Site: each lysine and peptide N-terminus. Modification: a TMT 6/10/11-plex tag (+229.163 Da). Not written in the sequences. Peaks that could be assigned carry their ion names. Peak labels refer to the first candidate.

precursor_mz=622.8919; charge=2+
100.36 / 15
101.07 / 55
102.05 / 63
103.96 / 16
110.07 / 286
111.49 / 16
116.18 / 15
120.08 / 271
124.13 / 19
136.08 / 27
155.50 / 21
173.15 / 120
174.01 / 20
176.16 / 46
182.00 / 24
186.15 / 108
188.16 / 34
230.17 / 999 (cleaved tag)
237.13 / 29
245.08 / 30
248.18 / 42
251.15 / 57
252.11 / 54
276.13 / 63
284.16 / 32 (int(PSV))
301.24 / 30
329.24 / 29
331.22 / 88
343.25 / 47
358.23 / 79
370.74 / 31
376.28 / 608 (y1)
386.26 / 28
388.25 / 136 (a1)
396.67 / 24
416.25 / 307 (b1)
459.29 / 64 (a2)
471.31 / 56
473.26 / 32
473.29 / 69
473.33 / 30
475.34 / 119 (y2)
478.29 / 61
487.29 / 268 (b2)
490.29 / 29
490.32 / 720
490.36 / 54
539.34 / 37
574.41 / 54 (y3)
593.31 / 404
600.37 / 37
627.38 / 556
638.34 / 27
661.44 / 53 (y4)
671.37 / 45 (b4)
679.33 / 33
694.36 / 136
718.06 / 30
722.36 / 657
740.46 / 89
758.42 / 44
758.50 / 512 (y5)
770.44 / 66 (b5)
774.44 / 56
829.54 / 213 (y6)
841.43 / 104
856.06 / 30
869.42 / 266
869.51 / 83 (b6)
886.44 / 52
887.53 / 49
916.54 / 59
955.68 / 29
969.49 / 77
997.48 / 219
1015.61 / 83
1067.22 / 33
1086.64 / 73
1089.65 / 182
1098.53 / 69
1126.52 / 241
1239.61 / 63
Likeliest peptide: WAPSVVK, 99%
Mods: only the fixed ones
Chemical formula: C54[13C]8H99N11[15N]2O13
Precursor error: -0.2 ppm
Share of listed intensity explained: 35%
Bonds covered: 6 of 6
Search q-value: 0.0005

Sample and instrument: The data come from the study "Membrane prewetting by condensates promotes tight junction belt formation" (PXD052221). The material is from Canis lupus familiaris. Sample conditions: strain: MDCK-II. Proteolysis was carried out with trypsin. Note that the instrument was Orbitrap Fusion Lumos.